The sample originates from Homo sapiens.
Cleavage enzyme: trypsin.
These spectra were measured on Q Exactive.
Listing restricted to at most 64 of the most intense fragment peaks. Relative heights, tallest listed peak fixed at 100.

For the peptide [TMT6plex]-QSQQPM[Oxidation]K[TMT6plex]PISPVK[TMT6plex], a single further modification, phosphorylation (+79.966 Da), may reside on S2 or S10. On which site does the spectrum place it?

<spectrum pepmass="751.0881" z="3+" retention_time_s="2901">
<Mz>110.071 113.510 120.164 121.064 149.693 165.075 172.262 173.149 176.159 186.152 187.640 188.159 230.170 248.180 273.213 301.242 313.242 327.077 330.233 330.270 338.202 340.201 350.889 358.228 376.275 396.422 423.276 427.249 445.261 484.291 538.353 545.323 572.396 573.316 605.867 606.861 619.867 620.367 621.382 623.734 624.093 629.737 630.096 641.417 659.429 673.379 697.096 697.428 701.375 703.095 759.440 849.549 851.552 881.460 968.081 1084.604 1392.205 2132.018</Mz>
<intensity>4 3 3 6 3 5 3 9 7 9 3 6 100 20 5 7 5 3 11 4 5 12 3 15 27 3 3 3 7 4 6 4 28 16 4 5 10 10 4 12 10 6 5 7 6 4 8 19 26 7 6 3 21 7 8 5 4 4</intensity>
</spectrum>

Judged by b2 at 445.261, b3 at 573.316 and b4 at 701.375, the fit is to S10 and not to S2. So it is S10: [TMT6plex]-QSQQPM[Oxidation]K[TMT6plex]PIS[Phospho]PVK[TMT6plex].

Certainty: 99%
Peak labels: 376.275 -> y1, 572.396 -> y3, 358.228 -> b1, 445.261 -> b2, 573.316 -> b3, 701.375 -> b4, 641.417 -> y4-H3PO4, 851.552 -> y6-H3PO4, 427.249 -> b2-H2O, 881.460 -> b6-CH4SO, 330.233 -> a1, 545.323 -> a3, 673.379 -> a4, 230.170 -> whole tag